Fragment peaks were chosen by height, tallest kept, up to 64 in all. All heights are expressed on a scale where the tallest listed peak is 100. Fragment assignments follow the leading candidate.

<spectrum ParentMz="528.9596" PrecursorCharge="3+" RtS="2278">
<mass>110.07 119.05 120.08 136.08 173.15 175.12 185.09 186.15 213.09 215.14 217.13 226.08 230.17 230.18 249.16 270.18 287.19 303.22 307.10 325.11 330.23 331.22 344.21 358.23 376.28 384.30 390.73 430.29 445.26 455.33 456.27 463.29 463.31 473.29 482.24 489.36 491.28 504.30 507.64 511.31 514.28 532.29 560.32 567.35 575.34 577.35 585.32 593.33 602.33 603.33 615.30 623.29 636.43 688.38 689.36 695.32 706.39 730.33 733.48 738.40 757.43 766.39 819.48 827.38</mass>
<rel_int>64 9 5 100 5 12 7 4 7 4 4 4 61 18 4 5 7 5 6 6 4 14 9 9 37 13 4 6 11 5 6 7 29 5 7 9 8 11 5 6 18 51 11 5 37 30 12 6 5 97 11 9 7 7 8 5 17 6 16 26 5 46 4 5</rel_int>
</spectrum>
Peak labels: 376.28 y(1), 463.31 y(2), 577.35 y(3), 706.39 y(4), 819.48 y(5), 287.19 b(1), 358.23 b(2), 445.26 b(3), 532.29 b(4), 603.33 b(5), 766.39 b(6), 560.32 y(3)-NH3, 688.38 y(4)-H2O, 689.36 y(4)-NH3, 514.28 b(4)-H2O, 585.32 b(5)-H2O, 330.23 a(2), 504.30 a(4), 575.34 a(5), 738.40 a(6), 136.08 Y immonium, 230.17 whole tag
Sequence: [TMT6plex]-GASSAYLENSK[TMT6plex] - 99%
Modifications: a TMT 6/10/11-plex tag on the N-terminus and a TMT 6/10/11-plex tag on K11; Elemental formula: C63[13C]8H115N15[15N]2O23; Theoretical neutral mass: 1583.8561 Da; Share of listed intensity explained: 64%; Backbone bonds with an ion: 10 of 10; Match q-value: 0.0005; Source protein: Ubiquitin-protein ligase E3A (UBE3A, Q05086); Organism: Homo sapiens

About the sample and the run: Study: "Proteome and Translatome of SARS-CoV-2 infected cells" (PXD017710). Sample: Homo sapiens. Human cells were infected with SARS-CoV-2 and their proteome and translatome were profiled at 2, 6, 10 and 24 hours after infection. Samples were multiplexed with TMT labelling, with a bridge channel of control sample, and the pooled multiplex was fractionated by high-pH reversed-phase chromatography. Conditions of this sample: run type: fraction series; material: cells; fraction: 3. The enzyme used for digestion was trypsin. Fragment spectra were generated by HCD and measured on Q Exactive HF.